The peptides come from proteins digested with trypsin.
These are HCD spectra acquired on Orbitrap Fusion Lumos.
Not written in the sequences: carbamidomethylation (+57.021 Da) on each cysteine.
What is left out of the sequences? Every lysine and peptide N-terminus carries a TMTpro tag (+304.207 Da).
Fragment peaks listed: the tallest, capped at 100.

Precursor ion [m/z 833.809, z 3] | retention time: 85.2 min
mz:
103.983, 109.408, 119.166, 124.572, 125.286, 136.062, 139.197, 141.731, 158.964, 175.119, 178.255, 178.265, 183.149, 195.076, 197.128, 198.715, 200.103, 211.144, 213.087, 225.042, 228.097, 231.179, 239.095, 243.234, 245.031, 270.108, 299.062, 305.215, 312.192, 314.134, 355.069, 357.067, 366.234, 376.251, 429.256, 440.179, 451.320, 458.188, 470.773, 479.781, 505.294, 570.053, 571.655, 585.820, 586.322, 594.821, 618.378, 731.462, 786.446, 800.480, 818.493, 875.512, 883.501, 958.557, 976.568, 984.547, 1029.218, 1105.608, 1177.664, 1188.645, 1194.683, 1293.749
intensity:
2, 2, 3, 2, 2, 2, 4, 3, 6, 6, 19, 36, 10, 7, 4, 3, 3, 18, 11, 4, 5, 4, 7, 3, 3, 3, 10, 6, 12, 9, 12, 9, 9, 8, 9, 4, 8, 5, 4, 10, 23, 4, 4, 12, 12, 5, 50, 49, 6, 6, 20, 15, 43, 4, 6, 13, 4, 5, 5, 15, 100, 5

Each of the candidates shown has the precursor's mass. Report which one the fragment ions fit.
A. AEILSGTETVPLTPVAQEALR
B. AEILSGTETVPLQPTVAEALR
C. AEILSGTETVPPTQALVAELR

A, i.e. AEILSGTETVPLTPVAQEALR.

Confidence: 0.99
What each peak is: 175.12: y1 | 183.15: int PL-CO | 197.13: int VP | 200.10: int AQ | 211.14: int PL | 305.22: tag ion | 312.19: int PLT | 376.25: b1 | 505.29: b2 | 618.38: b3 | 731.46: b4 | 786.45: y7 | 800.48: b5-H2O | 818.49: b5 | 875.51: b6 | 883.50: y8 | 958.56: b7-H2O | 976.57: b7 | 984.55: y9 | 1105.61: b8 | 1177.66: y11-NH3 | 1188.65: b9-H2O | 1194.68: y11 | 1293.75: y12